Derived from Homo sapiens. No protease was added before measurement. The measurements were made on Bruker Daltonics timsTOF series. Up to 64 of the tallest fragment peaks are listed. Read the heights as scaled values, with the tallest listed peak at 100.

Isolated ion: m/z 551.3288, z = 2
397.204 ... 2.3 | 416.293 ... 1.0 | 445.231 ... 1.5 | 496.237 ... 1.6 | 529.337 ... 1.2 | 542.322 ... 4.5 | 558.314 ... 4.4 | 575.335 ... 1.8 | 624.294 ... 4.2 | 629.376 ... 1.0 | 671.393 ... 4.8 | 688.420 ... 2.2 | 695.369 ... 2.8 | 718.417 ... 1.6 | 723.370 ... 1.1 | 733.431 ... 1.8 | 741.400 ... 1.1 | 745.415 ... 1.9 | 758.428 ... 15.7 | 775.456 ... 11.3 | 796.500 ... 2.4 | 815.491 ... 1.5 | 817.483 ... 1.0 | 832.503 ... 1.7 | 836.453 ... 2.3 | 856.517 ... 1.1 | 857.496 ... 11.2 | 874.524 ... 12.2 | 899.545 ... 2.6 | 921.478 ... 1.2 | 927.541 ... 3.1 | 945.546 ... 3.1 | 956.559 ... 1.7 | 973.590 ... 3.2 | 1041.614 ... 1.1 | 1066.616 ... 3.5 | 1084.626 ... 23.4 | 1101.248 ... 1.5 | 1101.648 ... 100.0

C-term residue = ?
That is arginine (R).

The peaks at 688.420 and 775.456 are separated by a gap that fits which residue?
The gap equals 87.036 and corresponds to serine (S), which has a residue mass of 87.032.

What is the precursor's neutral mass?
Take the m/z, subtract 1.00728, multiply what remains by 2, and you get 1100.643 Da.

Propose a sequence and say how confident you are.
QVVSLIRMR (prob. 99%)

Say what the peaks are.
575.335 y4
688.420 y5 +L
775.456 y6 +S
874.524 y7 +V
973.590 y8 +V
796.500 b7
927.541 b8 +M
445.231 y3-NH3
558.314 y4-NH3
671.393 y5-NH3
758.428 y6-NH3
856.517 y7-H2O
857.496 y7-NH3
956.559 y8-NH3
397.204 b4-NH3
899.545 a8
542.322 prec-H2O 2+
1101.648 prec

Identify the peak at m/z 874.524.
m/z 874.524 corresponds to y7, i.e. the last 7 residues (VSLIRMR), charge 1+.

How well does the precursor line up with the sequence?
The theoretical m/z is 551.3317, which gives an error of -5.2 ppm.

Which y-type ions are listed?
y4, y5, y6, y7 and y8.

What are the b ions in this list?
b7 and b8.